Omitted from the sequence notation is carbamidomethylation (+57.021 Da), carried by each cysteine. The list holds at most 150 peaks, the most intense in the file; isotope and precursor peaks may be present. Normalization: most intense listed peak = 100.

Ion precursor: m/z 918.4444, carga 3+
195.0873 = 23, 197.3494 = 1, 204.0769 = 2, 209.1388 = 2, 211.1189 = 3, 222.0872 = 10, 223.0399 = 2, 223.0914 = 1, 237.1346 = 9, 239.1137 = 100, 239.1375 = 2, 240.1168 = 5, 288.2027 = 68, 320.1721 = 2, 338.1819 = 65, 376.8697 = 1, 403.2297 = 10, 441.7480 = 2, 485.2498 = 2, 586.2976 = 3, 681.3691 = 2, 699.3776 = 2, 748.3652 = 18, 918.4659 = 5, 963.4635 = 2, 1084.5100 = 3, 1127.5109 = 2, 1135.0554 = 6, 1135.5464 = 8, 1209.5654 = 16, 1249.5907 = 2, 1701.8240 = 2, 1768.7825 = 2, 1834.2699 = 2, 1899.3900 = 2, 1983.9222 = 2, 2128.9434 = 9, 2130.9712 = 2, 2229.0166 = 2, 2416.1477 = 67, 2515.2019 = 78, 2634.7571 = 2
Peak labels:
m/z 288.20: y2
m/z 403.23: y3
m/z 748.37: y6
m/z 1127.51: y9
m/z 963.46: y16^2
m/z 1084.51: y18^2
m/z 2416.15: y20
m/z 2515.20: y21
m/z 239.11: b2
m/z 338.18: b3
m/z 485.25: b4
m/z 586.30: b5
m/z 699.38: b6
m/z 1249.59: y21-NH3^2
m/z 320.17: b3-H2O
m/z 681.37: b6-H2O
m/z 211.12: a2
m/z 209.14: internal HV-CO
m/z 237.13: internal HV
m/z 240.12: b2 13C
Putative peptide: THVFTLETGRLNQETYDVMDDIR - 90%
Chemical formula: C118H185N33O41S; Error: -0.5 ppm; Share of listed intensity explained: 81%; Cleavages seen: 10 of 22; Species: Nitrososphaera viennensis

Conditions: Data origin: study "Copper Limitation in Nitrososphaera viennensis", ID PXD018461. Sampled organism(s): Nitrososphaera viennensis EN76. Proteins were proteolysed with trypsin. Spectra from Q Exactive Plus. Peaks come from MaxQuant's processed lists, in which most multiply charged fragments are given as 1+.